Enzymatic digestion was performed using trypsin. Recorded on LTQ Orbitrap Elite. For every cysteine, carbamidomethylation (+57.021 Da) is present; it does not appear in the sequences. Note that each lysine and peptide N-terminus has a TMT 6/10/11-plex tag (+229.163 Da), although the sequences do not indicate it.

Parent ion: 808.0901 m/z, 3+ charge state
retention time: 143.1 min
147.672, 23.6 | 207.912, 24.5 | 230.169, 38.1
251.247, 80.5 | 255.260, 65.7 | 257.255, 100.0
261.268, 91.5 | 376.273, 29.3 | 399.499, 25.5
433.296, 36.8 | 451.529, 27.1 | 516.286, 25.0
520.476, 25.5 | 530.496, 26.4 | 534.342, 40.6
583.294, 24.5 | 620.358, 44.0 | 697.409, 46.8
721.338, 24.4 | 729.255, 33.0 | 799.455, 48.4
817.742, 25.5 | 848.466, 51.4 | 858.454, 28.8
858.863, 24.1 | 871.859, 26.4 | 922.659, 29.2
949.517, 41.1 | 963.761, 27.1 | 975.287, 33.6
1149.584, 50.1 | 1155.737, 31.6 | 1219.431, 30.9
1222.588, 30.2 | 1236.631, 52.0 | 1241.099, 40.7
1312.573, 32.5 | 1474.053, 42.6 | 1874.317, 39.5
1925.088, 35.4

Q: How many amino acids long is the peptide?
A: Number of residues: 17.

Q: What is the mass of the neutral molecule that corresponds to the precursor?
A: Using (m/z − 1.00728) × 3, the mass is 2421.248 Da.

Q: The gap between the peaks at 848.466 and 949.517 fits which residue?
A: The peaks are 101.051 apart, matching threonine (T) with residue mass 101.048.

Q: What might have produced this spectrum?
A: VQYLDTAESM[Oxidation]QLTYTGK (confident)

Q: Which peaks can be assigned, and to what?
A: 230.169: whole tag, 376.273: y1, 433.296: y2, 534.342: y3, 620.358: b3, 697.409: y4, 848.466: b5, 949.517: b6, 1149.584: b8, 1236.631: b9

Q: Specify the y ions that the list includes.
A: y1, y2, y3 and y4.

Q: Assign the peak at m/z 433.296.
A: m/z 433.296: y2, the last 2 residues (GK), charge 1+.